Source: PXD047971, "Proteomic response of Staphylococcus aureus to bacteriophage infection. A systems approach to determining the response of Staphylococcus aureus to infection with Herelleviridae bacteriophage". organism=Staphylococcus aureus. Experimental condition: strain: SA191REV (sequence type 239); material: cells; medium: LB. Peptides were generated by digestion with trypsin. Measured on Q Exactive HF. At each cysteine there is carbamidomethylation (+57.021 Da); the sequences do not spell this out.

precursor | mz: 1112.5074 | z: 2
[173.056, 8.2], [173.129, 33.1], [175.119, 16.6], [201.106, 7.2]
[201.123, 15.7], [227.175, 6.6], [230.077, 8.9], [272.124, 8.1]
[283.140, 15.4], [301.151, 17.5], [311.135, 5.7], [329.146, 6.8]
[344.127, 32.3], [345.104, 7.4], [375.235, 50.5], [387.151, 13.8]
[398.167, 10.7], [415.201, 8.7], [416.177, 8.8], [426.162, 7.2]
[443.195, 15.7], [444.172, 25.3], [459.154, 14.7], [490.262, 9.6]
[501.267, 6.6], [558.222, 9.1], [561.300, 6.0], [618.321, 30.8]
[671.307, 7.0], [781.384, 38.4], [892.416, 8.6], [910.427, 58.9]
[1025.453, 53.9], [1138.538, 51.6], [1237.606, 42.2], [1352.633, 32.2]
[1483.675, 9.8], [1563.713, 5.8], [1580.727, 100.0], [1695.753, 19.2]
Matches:
  SLGN[Deamidated]GVDPMDVIDEYGADSLR, 0.95
Chemical formula: C93H146N24O37S; Matched intensity: 84%; Protein's organism: Staphylococcus aureus; Observed mass: 2223.000 Da
Ion assignments: int. GN[Deamidated] at 173.056, a2 at 173.129, y1 at 175.119, b2 at 201.123, int. GN[Deamidated]G at 230.077, int. N[Deamidated]GV at 272.124, int. GN[Deamidated]GV at 329.146, int. DPM at 344.127, y3 at 375.235, int. N[Deamidated]GVD at 387.151, int. VDPM at 443.195, int. DPMD at 459.154, y4 at 490.262, y5 at 561.300, y6 at 618.321, int. PMDVID at 671.307, y7 at 781.384, y8-H2O at 892.416, y8 at 910.427, y9 at 1025.453, y10 at 1138.538, y11 at 1237.606, y12 at 1352.633, y13 at 1483.675, y14-NH3 at 1563.713, y14 at 1580.727, y15 at 1695.753